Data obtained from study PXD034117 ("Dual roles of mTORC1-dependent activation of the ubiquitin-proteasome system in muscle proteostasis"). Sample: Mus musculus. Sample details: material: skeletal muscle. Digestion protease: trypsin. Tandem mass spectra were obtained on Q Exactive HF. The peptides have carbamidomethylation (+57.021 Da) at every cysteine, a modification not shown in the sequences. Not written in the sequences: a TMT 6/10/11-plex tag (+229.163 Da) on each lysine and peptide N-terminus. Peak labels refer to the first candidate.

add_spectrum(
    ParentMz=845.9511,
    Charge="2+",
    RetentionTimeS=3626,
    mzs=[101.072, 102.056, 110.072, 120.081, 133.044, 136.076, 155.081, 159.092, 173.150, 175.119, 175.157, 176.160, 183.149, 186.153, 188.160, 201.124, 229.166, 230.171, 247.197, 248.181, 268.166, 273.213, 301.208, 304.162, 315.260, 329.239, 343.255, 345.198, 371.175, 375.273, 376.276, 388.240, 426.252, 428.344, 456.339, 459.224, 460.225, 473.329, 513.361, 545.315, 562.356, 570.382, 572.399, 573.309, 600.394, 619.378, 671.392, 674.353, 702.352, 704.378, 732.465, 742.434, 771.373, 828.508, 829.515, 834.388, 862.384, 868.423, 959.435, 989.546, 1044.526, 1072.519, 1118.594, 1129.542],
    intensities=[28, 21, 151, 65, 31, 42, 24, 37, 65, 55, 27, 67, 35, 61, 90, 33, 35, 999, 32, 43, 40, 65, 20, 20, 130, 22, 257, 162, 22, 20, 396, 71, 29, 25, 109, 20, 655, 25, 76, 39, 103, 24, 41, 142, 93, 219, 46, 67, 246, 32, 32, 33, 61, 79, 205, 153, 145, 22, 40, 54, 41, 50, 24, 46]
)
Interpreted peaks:
y1 +K	376.276
y2 +W	562.356
y3 +G	619.378
y4 +L	732.465
y5 +P	829.515
y6 +C	989.546
y7 +E	1118.594
b1 +D	345.198
b2 +D	460.225
b3 +I	573.309
b4 +E	702.352
b5 +C	862.384
b6 +P	959.435
b7 +L	1072.519
b8 +G	1129.542
a3	545.315
a4	674.353
a5	834.388
a7	1044.526
int PLG	268.166
int CPL	371.175
Imm-E	102.056
Imm-C(cam)	133.044
Imm-W	159.092
tag ion	230.171
Call: DDIECPLGWK - 0.99
Precursor mass error: +4.4 ppm | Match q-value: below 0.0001 | Precursor neutral mass: 1689.888 Da | Residues whose order the peaks leave open: none